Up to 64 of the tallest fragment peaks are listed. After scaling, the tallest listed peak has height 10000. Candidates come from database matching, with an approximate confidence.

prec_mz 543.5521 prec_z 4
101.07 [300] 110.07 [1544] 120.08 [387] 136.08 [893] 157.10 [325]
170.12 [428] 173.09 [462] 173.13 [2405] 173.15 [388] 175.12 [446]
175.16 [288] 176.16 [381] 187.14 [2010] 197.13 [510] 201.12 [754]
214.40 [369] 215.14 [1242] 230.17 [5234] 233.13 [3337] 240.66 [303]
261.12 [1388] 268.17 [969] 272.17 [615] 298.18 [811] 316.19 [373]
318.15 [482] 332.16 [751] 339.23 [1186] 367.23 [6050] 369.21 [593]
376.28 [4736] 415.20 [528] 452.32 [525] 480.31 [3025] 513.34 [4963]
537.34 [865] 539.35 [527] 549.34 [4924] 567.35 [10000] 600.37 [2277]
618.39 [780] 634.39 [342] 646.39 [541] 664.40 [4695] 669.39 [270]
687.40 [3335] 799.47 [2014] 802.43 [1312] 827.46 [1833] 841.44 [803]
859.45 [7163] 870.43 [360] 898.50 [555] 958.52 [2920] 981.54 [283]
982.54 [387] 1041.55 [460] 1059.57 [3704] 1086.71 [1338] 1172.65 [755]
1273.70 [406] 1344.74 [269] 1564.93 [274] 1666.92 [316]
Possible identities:
1. [TMT6plex]-HLSPYATLTVGDSSHK[TMT6plex] - 99%
Modified residues: a TMT 6/10/11-plex tag on the N-terminus and a TMT 6/10/11-plex tag on K16; Monoisotopic mass: 2170.1788 Da; Mass error: +0.2 ppm; Intensity explained: 89%; Bonds covered: 15 of 15; Protein's organism: Homo sapiens; Measured neutral mass: 2170.179 Da; Order taken from the database: none
Peak labels: {"y1 +K[TMT6plex]": 376.28, "y2 +H": 513.34, "y3 +S": 600.37, "y4 +S": 687.40, "y5 +D": 802.43, "y6 +G": 859.45, "y7 +V": 958.52, "y8 +T": 1059.57, "y9 +L": 1172.65, "y10 +T": 1273.70, "y11 +A": 1344.74, "b1 +[TMT6plex]-H": 367.23, "b2 +L": 480.31, "b2++": 240.66, "b3 +S": 567.35, "b4 +P": 664.40, "b5 +Y": 827.46, "b6 +A": 898.50, "y4-H2O": 669.39, "y6-H2O": 841.44, "y8-H2O": 1041.55, "b3-H2O": 549.34, "b4-H2O": 646.39, "b7-H2O": 981.54, "a1": 339.23, "a2": 452.32, "a3": 539.35, "a5": 799.47, "internal VG": 157.10, "internal AT": 173.09, "internal LS-CO": 173.13, "internal TL-CO": 187.14, "internal TL-H2O": 197.13, "internal LS": 201.12, "internal TL": 215.14, "internal PY-CO": 233.13, "internal PY": 261.12, "internal LSP": 298.18, "internal TLT": 316.19, "internal PYA": 332.16, "imm(H)": 110.07, "imm(Y)": 136.08, "whole tag": 230.17}

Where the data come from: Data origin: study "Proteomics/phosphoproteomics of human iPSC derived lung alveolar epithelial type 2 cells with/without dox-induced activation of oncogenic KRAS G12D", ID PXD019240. The origin of the sample is Homo sapiens. Sample details: strain: iPSC line with NKX2-1 GFP and SFTPC tdTomato reporters; material: iPSC-derived alveolar epithelial type 2 cells; genotype: doxycycline-inducible KRAS G12D in AAVS1; extract: whole proteome; tmt mix: doxycycline vs vehicle. The peptides come from proteins digested with trypsin. Which instrument? Q Exactive HF-X. Peaks come from MaxQuant's processed lists, in which most multiply charged fragments are given as 1+.